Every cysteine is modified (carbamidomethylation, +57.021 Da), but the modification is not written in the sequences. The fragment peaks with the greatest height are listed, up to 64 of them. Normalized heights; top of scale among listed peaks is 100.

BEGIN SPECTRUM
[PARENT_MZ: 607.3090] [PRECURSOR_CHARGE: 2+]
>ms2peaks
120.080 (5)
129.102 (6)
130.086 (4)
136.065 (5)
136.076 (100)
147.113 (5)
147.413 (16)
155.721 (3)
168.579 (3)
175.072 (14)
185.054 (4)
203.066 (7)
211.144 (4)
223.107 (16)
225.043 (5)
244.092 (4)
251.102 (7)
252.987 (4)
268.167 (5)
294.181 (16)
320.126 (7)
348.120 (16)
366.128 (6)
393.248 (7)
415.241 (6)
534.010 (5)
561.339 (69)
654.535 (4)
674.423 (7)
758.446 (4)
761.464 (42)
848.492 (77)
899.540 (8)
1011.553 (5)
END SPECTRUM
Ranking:
1. DSYSSLPAVFK (confident, 99%)
Calculated monoisotopic mass: 1212.6027 Da
Matched intensity: 76%
Cleavages seen: 7 of 10
Protein's organism: Trichoplusia ni
Residues whose order the peaks leave open: D1-S2, P7-A8
Peaks accounted for: 120.080 imm(F), 129.102 y1-H2O, 130.086 y1-NH3, 136.076 imm(Y), 147.113 y1, 175.072 a2, 185.054 b2-H2O, 203.066 b2, 211.144 int LP, 223.107 int SY-CO, 251.102 int SY, 268.167 int PAV, 294.181 y2, 348.120 b3-H2O, 366.128 b3, 393.248 y3, 561.339 y5, 674.423 y6, 848.492 y8, 1011.553 y9

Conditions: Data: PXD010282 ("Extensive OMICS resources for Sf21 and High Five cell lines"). The study covers Spodoptera frugiperda and Trichoplusia ni. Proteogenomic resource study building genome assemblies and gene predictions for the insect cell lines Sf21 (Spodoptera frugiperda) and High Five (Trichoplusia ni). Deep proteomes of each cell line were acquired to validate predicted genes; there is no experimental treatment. Enzyme used for proteolysis: trypsin. Charge deconvolution was applied to those fragments whose charge was readable.